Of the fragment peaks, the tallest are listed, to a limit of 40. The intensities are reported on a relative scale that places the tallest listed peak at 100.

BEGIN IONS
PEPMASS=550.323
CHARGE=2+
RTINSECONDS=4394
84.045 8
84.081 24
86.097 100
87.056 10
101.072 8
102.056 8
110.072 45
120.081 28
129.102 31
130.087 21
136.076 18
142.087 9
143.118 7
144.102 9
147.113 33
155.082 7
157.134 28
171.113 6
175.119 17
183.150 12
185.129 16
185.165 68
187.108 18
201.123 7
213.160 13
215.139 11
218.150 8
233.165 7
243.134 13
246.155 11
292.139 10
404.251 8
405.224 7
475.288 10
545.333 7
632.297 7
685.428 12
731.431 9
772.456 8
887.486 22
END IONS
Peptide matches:
1. VIDSPIAGTVK, very high
Chemical formula: C49H86N12O16
Explained intensity: 57%
Bonds covered: 6 of 10
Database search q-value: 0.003
Species: Caenorhabditis elegans
Neutral mass: 1098.631 Da
Explained peaks: 147.11 is y1, 404.25 is y4, 475.29 is y5, 685.43 is y7, 772.46 is y8, 887.49 is y9, 213.16 is b2, 129.10 is y1-H2O, 130.09 is y1-NH3, 185.17 is a2, 157.13 is int IA-CO, 185.13 is int IA, 201.12 is int TV, 84.08 is Imm-K-NH3, 86.10 is Imm-L/I

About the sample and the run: Organisms in this study: Caenorhabditis elegans and Homo sapiens. Cleavage enzyme: trypsin. Mass spectrometer Q Exactive HF, fragmentation HCD.